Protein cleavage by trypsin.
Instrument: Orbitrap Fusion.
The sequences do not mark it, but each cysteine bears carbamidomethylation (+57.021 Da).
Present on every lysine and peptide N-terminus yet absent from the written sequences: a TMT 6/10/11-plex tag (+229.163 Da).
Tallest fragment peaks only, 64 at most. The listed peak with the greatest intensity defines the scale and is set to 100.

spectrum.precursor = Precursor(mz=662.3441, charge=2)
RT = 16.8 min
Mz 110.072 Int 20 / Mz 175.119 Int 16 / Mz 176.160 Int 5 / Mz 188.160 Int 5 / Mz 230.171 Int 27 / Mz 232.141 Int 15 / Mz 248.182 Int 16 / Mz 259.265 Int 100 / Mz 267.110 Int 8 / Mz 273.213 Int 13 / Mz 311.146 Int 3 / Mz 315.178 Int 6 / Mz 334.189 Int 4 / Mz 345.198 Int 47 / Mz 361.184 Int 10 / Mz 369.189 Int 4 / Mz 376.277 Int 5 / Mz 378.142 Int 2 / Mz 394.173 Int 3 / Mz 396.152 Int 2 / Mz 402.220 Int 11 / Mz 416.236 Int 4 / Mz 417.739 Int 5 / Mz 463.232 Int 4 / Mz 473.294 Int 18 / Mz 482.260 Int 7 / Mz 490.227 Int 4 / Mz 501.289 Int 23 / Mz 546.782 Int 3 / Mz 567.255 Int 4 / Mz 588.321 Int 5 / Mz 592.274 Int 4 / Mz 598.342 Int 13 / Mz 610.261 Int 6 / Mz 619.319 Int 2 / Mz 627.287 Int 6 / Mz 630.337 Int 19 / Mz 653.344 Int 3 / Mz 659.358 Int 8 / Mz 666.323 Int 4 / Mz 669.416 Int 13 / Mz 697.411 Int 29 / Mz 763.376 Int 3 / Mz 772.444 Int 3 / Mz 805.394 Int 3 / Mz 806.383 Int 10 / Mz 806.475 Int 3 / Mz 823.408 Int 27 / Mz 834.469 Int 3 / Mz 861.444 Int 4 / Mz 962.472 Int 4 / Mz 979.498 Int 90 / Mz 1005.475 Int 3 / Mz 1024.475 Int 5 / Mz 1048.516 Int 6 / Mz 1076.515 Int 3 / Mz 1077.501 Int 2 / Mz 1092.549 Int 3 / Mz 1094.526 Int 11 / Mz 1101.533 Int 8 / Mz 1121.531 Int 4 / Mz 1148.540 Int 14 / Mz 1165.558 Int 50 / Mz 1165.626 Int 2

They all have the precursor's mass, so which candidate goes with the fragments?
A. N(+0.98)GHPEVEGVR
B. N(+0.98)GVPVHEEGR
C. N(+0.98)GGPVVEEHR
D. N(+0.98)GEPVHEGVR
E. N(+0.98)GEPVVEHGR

B fits best. Tally of matched b and y ions: 4 for A, 17 for B, 4 for C, 4 for D and 7 for E.

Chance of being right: 0.99
Peak labels:
m/z 110.07: H immonium
m/z 175.12: y1+
m/z 230.17: intact tag
m/z 232.14: y2+
m/z 267.11: HE internal
m/z 334.19: PVH internal
m/z 345.20: b1+
m/z 361.18: y3+
m/z 378.14: HEE-H2O internal
m/z 396.15: HEE internal
m/z 402.22: b2+
m/z 417.74: b6++
m/z 463.23: PVHE internal
m/z 473.29: a3+
m/z 482.26: b7++
m/z 490.23: y4+
m/z 501.29: b3+
m/z 546.78: b8++
m/z 592.27: PVHEE internal
m/z 598.34: b4+
m/z 610.26: y5-NH3+
m/z 627.29: y5+
m/z 653.34: precursor-H2O++
m/z 669.42: a5+
m/z 697.41: b5+
m/z 805.39: y7-H2O+
m/z 806.38: y7-NH3+
m/z 806.48: a6+
m/z 823.41: y7+
m/z 834.47: b6+
m/z 962.47: y9-NH3+
m/z 979.50: y9+
m/z 1092.55: b8+